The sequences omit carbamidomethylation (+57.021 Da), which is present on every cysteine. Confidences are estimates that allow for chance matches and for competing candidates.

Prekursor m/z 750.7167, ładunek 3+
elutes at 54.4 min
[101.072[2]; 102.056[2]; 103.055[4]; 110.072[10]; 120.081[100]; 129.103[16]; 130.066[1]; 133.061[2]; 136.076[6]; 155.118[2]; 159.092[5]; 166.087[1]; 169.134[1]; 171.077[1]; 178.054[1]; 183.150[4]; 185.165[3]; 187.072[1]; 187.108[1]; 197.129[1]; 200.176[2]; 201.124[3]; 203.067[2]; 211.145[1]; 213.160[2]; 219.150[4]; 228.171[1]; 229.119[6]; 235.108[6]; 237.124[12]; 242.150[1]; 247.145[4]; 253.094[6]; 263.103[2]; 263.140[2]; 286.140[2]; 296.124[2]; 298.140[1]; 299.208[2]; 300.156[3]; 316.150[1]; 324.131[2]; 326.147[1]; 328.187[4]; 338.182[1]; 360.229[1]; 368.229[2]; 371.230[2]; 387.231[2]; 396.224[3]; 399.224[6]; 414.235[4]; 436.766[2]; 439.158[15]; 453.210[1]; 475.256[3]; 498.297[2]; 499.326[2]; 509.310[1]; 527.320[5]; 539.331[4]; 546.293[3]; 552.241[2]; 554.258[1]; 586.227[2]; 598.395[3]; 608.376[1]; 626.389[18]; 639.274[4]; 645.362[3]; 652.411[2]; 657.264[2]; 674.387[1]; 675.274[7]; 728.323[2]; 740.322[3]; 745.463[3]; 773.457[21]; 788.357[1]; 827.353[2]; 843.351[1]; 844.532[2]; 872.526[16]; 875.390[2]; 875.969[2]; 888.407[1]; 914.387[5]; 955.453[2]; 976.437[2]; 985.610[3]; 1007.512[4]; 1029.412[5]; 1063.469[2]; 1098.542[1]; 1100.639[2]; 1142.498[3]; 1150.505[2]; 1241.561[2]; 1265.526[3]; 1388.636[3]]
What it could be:
- KVADLVFVLDSSTSIHDADFA: 99%
Modified residues: none | Monoisotopic mass: 2249.1216 Da | Share of listed intensity explained: 73% | Measured neutral mass: 2249.128 Da
Peak annotations:
237.124  y2 +FA
675.274  y6
788.357  y7 +I
875.390  y8 +S
976.437  y9 +T
1063.469  y10 +S
1150.505  y11 +S
1265.526  y12 +D
228.171  b2 +KV
299.208  b3 +A
414.235  b4 +D
527.320  b5 +L
626.389  b6 +V
773.457  b7 +F
387.231  b7++
872.526  b8 +V
436.766  b8++
985.610  b9 +L
1100.639  b10 +D
1007.512  b19++
657.264  y6-H2O
211.145  b2-NH3
396.224  b4-H2O
509.310  b5-H2O
608.376  b6-H2O
200.176  a2
499.326  a5
598.395  a6
745.463  a7
844.532  a8
185.165  internal-LV-CO
187.072  internal-AD
201.124  internal-SI
203.067  internal-DS
213.160  internal-LV
219.150  internal-VF-CO
229.119  internal-DL
235.108  internal-DF-CO
247.145  internal-VF
253.094  internal-HD
263.103  internal-DF
286.140  internal-VAD
298.140  internal-LDS-H2O
300.156  internal-ADL
316.150  internal-LDS
324.131  internal-HDA
328.187  internal-DLV
338.182  internal-SIH
360.229  internal-LVF
399.224  internal-VADL
439.158  internal-HDAD
453.210  internal-SIHD
475.256  internal-DLVF
110.072  Imm-H
120.081  Imm-F

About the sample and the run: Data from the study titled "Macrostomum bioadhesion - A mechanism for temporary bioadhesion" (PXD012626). Sample from Macrostomum lignano. The proteins underwent Lys-N digestion. The peptide ions were fragmented by HCD; the mass spectrometer was Q Exactive.